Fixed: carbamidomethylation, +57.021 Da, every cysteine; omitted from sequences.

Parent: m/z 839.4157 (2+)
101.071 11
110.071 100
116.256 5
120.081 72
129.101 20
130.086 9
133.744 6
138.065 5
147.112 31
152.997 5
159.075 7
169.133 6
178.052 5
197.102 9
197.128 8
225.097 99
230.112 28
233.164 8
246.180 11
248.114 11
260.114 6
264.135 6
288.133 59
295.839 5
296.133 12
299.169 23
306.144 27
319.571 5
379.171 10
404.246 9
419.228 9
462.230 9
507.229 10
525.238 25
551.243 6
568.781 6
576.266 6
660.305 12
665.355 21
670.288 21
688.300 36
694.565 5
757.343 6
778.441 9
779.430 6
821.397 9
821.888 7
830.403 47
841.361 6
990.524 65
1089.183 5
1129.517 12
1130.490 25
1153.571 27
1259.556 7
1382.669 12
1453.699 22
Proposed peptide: HSATQYPDINFGTVK (prob. 0.99)
Modifications: none | Elemental formula: C75H112N20O24 | Calculated mass: 1676.8158 Da | Precursor mass error: +0.6 ppm | From protein: Probable malate dehydrogenase 2, mitochondrial (mdhB, Q54D04) | Residues: 208-222 | Organism: Dictyostelium discoideum | Peptide ends: one end was not made by the enzyme
Ions assigned:
mz,ion
147.112,y1
246.180,y2
404.246,y4
665.355,y6
778.441,y7
990.524,y9
1153.571,y10
1382.669,y12
225.097,b2
296.133,b3
525.238,b5
688.300,b6
507.229,b9 2+
129.101,y1-H2O
130.086,y1-NH3
568.781,y10-NH3 2+
379.171,b4-H2O
670.288,b6-H2O
757.343,b14-H2O 2+
197.102,a2
660.305,a6
830.403,parent-H2O 2+
159.075,internal SA
230.112,internal TQ
288.133,internal FGT-H2O
306.144,internal FGT
101.071,immonium Q
110.071,immonium H
120.081,immonium F

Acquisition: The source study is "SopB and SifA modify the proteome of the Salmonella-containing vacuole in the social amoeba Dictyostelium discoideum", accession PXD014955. The study's record names Dictyostelium discoideum and Salmonella enterica subsp. enterica serovar Typhimurium str. 14028S. Experimental condition: fraction: gel slice 7. Digestion protease: trypsin. Acquisition: HCD on Q Exactive.